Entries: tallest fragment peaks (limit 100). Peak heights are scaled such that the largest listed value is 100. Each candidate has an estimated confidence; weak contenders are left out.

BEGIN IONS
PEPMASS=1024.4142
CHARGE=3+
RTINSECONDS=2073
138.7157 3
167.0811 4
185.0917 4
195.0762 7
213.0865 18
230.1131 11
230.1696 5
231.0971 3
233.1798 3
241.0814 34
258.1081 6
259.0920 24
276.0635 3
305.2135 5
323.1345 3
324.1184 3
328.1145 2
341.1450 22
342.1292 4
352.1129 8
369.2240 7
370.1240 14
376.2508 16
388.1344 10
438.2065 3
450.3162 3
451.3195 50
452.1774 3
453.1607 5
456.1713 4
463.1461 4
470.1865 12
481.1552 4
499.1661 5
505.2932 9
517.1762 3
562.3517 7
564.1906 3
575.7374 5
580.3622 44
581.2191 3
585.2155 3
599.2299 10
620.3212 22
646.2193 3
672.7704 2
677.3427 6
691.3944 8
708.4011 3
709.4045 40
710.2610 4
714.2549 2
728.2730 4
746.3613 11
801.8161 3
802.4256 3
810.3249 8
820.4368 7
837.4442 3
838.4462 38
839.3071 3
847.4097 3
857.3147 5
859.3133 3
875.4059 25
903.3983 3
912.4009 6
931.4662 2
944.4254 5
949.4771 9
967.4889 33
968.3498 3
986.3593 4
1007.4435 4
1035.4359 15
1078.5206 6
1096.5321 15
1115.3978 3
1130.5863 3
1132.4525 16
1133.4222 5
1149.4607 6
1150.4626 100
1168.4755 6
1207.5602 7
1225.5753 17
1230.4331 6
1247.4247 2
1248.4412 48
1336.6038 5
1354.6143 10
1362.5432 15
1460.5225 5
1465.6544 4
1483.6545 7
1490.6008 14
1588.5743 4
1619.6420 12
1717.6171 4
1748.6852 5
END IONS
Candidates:
#1 [TMTpro]-AEDGS[Phospho]EC[Carbamidomethyl]DPDQEEEEEEEEK[TMTpro] 99%
Chemical formula: C107[13C]14H186N25[15N]4O59PS; Precursor error: -1.5 ppm; Intensity explained: 82%; Backbone bonds with an ion: 16 of 19; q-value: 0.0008; Protein: Zinc finger protein 316 (ZNF316, A6NFI3); Observed mass: 3070.221 Da; Stretches of unproven order: S5-C7, P9-D10
Matched peaks:
451.3195: y1 +K[TMTpro]
580.3622: y2 +E
709.4045: y3 +E
838.4462: y4 +E
967.4889: y5 +E
1096.5321: y6 +E
1225.5753: y7 +E
1354.6143: y8 +E
1483.6545: y9 +E
912.4009: y12++ +PDQ
376.2508: b1 +[TMTpro]-A
505.2932: b2 +E
620.3212: b3 +D
677.3427: b4 +G
1133.4222: b7 +S[Phospho]EC[Carbamidomethyl]
1248.4412: b8 +D
1460.5225: b10 +PD
1588.5743: b11 +Q
1717.6171: b12 +E
562.3517: y2-H2O
691.3944: y3-H2O
820.4368: y4-H2O
949.4771: y5-H2O
1078.5206: y6-H2O
1207.5602: y7-H2O
1336.6038: y8-H2O
1465.6544: y9-H2O
903.3983: y12-H2O++
746.3613: b5-H3PO4
875.4059: b6-H3PO4
1035.4359: b7-H3PO4
1115.3978: b7-H2O
1150.4626: b8-H3PO4
1230.4331: b8-H2O
1362.5432: b10-H3PO4
1490.6008: b11-H3PO4
1619.6420: b12-H3PO4
1748.6852: b13-H3PO4
185.0917: int(DP-CO)
213.0865: int(DP)
230.1131: int(QE-CO)
231.0971: int(EE-CO)
241.0814: int(EE-H2O)
258.1081: int(QE)
259.0920: int(EE)
276.0635: int(C[Carbamidomethyl]D)
328.1145: int(DPD)
341.1450: int(PDQ)
370.1240: int(EEE-H2O)
388.1344: int(EEE)
456.1713: int(DPDQ)
470.1865: int(PDQE)
517.1762: int(EEEE)
599.2299: int(PDQEE)
728.2730: int(PDQEEE)
305.2135: cleaved tag

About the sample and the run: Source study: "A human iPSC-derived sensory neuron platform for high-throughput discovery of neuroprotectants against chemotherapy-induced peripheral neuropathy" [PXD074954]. The sample was prepared from Homo sapiens. Sample details: run type: fraction series; extract: Fe-NTA phosphopeptide enrichment; fraction: 5. Digestion enzyme: trypsin. Mass spectrometer: Orbitrap Ascend. Fragmentation method: HCD.